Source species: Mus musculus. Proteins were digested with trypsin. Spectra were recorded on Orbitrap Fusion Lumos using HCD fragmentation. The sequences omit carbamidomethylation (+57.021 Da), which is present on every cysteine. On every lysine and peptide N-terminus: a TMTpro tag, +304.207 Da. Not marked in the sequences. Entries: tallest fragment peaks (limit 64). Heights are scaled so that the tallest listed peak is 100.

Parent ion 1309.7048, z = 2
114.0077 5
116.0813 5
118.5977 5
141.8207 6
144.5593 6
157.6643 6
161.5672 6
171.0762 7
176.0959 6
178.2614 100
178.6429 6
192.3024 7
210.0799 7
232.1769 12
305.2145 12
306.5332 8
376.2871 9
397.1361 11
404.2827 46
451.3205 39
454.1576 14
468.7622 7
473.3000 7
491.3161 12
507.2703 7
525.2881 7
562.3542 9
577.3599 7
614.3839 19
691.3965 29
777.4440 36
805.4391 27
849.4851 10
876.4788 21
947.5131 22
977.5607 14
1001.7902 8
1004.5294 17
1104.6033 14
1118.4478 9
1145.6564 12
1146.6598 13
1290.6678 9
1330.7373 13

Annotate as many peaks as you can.
451.3205: y(1) +K
614.3839: y(2) +Y
777.4440: y(3) +Y
977.5607: y(5) +TV
1145.6564: y(7) +PA
404.2827: b(1) +V
491.3161: b(2) +S
562.3542: b(3) +A
691.3965: b(4) +E
805.4391: b(5) +N
876.4788: b(6) +A
947.5131: b(7) +A
1004.5294: b(8) +G
473.3000: b(2)-H2O
376.2871: a(1)
305.2145: cleaved tag
1146.6598: y(7) 13C

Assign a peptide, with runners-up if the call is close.
VSAENAAGVGEPSPATVYYK - secure

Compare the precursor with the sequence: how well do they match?
Using the theoretical m/z of 1309.7015, one obtains an error of +2.5 ppm.

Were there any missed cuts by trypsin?
No, none.